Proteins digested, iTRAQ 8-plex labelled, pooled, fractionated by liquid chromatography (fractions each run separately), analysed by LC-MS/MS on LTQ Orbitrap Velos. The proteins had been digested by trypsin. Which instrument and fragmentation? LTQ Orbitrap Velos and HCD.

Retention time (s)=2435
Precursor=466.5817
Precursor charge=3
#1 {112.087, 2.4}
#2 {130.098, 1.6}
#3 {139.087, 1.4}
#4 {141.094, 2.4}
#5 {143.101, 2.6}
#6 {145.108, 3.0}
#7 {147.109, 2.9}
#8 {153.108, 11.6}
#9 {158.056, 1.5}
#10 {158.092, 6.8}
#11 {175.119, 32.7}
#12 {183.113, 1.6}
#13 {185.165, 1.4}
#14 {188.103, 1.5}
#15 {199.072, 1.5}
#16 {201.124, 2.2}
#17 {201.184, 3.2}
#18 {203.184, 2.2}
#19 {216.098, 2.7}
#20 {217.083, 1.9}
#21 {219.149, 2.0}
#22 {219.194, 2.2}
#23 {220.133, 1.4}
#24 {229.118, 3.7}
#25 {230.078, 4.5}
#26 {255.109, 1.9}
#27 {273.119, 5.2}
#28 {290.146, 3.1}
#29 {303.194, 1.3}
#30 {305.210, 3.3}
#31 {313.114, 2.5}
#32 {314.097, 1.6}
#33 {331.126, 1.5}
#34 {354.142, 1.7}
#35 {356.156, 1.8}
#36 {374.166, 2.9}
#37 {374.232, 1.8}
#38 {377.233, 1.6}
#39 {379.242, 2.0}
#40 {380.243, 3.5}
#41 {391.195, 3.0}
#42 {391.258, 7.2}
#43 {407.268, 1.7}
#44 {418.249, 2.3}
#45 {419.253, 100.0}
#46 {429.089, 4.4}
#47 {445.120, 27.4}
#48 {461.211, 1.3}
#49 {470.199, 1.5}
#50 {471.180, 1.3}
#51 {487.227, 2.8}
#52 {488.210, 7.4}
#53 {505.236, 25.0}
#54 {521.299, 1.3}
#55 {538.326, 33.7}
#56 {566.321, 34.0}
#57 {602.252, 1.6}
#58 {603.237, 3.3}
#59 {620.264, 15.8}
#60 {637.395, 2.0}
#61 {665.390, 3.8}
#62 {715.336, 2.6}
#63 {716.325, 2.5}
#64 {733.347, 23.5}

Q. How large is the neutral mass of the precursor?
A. Take the m/z, subtract 1.00728, multiply what remains by 3, and you get 1396.723 Da.

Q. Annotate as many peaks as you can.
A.
mz,ion
175.119,y1 +R
290.146,y2 +D
391.195,y3 +T
505.236,y4 +N
620.264,y5 +D
733.347,y6 +L
419.253,b1 +(itraq8)-N
566.321,b2 +F
665.390,b3 +V
158.092,y1-NH3
273.119,y2-NH3
374.166,y3-NH3
487.227,y4-H2O
488.210,y4-NH3
602.252,y5-H2O
603.237,y5-NH3
715.336,y6-H2O
716.325,y6-NH3
391.258,a1
538.326,a2
637.395,a3
188.103,internal NT-CO
199.072,internal TD-H2O
201.124,internal LD-CO
216.098,internal NT
217.083,internal TD
229.118,internal LD
230.078,internal DN
313.114,internal DNT-H2O
331.126,internal DNT
112.087,imm. R-NH3
305.210,intact tag

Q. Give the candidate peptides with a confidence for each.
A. (itraq8)-NFVLDNTDR
Reliability: confident